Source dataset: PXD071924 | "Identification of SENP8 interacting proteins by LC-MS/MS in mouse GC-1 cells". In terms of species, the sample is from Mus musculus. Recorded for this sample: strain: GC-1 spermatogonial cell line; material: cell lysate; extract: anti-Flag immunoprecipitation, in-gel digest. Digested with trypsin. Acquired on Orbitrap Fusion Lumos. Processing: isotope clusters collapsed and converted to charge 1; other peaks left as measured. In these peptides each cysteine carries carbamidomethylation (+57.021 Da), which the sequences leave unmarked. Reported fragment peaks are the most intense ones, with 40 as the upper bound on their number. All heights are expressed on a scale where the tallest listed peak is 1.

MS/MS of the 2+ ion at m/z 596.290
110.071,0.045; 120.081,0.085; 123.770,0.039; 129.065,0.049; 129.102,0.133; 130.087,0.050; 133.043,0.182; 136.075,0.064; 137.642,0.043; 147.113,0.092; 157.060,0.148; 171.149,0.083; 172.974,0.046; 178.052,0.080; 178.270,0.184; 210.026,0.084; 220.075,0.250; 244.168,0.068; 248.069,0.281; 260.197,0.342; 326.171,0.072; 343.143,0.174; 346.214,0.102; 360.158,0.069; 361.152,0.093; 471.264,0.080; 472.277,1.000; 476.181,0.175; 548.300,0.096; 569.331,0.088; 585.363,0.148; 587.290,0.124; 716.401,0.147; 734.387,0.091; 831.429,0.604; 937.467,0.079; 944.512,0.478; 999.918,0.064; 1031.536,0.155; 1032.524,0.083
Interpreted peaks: 147.113 y1 +K | 260.197 y2 +L | 472.277 y4 +PD | 585.363 y5 +I | 716.401 y6 +M | 831.429 y7 +D | 944.512 y8 +L | 1031.536 y9 +S | 248.069 b2 +CS | 361.152 b3 +L | 476.181 b4 +D | 129.102 y1-18 | 130.087 y1-17 | 343.143 b3-18 | 133.043 a1 | 220.075 a2 | 587.290 prec-18^2+ | 326.171 int. IPD | 360.158 int. LDM
Peptide candidates:
#1 CSLDMIPDLK (secure)
Mods: only the fixed ones
Calculated mass: 1190.5675 Da
Explained intensity: 73%
Organism: Mus musculus
Neutral mass: 1190.565 Da